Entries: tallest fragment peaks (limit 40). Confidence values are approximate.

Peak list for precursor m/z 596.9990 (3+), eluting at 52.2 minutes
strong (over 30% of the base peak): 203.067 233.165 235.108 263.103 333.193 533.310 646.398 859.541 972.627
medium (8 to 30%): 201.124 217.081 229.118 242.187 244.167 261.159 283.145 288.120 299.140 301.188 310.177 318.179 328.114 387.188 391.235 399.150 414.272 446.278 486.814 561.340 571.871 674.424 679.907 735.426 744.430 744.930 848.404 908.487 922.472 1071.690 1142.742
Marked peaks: 244.17 is y2, 301.19 is y3, 414.27 is y4, 561.34 is y5, 674.42 is y6, 859.54 is y7, 972.63 is y8, 486.81 is y8²⁺, 1071.69 is y9, 1142.74 is y10, 571.87 is y10²⁺, 679.91 is y12²⁺, 744.43 is y13²⁺, 203.07 is b2, 735.43 is y13-H2O²⁺, 288.12 is internal-SEA, 387.19 is internal-SEAV, 446.28 is internal-K(cam)IF, 744.93 is y13²⁺+i
Top candidate: SDVESEAVIK(cam)IFIGPK - 90%
Modifications: carbamidomethylation on K10
Explained intensity: 42%
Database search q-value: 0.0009
Protein: Arylphorin-like (LOC113516215, A0ABM3N0F0)
Location: 518-533
Organism: Galleria mellonella
Precursor neutral mass: 1787.975 Da

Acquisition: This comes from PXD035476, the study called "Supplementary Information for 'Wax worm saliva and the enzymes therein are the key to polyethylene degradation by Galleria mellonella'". Sample: Galleria mellonella. Digested with trypsin. Note that the instrument was Q Exactive HF.